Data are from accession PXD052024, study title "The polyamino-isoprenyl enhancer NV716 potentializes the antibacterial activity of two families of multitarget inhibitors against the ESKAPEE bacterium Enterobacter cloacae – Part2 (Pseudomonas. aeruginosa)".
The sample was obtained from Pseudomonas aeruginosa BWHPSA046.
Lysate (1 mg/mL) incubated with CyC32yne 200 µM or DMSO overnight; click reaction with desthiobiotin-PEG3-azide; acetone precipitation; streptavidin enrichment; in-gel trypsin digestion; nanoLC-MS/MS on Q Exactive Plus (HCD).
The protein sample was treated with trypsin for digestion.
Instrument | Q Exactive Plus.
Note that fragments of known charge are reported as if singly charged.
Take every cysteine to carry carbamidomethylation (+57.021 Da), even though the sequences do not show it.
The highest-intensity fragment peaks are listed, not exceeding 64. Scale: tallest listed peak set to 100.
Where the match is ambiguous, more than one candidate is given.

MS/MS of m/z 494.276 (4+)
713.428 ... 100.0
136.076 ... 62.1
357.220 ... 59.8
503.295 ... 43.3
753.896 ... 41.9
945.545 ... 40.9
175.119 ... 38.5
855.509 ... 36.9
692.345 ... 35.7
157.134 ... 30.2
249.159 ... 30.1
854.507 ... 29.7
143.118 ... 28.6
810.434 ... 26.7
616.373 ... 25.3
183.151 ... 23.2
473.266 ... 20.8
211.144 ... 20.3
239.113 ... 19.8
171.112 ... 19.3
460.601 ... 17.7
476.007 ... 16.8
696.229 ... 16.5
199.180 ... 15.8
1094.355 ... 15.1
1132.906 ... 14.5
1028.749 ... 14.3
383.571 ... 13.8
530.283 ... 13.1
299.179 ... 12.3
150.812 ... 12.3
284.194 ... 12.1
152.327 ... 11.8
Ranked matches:
* VAAIIASHEHPEFIVNVK (60%)
Precursor neutral mass: 1973.075 Da
Explained peaks: 143.118 (a2+), 171.112 (b2+), 473.266 (y8++), 753.896 (y13++), 810.434 (y14++), 945.545 (y8+)